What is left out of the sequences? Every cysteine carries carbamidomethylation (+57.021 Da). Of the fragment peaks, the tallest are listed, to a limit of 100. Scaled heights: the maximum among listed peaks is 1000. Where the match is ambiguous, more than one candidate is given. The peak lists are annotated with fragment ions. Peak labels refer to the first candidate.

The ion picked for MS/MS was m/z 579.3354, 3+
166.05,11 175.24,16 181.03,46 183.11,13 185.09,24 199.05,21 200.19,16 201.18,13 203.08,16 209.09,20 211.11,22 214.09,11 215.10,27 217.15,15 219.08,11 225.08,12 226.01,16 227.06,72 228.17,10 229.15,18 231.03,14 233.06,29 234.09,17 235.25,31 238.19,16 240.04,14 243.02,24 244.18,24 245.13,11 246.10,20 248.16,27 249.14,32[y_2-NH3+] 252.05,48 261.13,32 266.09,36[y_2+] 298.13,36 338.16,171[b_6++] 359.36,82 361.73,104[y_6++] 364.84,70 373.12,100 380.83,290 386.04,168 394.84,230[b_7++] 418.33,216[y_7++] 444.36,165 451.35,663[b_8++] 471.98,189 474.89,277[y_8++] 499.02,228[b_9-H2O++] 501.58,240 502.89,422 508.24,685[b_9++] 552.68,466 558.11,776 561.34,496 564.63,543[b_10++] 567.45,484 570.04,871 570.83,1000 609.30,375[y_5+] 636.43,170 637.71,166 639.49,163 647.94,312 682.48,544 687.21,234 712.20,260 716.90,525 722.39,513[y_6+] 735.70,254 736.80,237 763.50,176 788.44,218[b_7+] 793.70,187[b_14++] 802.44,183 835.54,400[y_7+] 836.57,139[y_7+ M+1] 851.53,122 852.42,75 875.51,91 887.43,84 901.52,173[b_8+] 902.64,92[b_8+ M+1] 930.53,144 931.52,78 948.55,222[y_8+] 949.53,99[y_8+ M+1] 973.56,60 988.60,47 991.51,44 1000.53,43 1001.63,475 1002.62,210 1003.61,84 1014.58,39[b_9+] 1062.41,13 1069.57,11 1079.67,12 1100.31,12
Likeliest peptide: TK[+4.0251]TENPLILIDEVDK[+4.0251]
Assignment confidence: very high
Chemical formula: C76H122[2H]8N18O27; Calculated monoisotopic mass: 1734.9855 Da; Precursor mass error: -0.6 ppm; Bonds covered: 7 of 14; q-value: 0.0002; Species: Homo sapiens; Precursor neutral mass: 1734.984 Da; Stretches of unproven order: T1-P6, D11-V13

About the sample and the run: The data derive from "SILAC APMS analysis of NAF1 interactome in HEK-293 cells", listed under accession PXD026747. The sample derives from Homo sapiens. Experimental condition: strain: Flp-In T-REx 293; material: cells; time: 3 h induction. Digestion was done with trypsin. Recorded on LTQ Orbitrap Elite. Expect fragment mass errors of up to 0.5 m/z.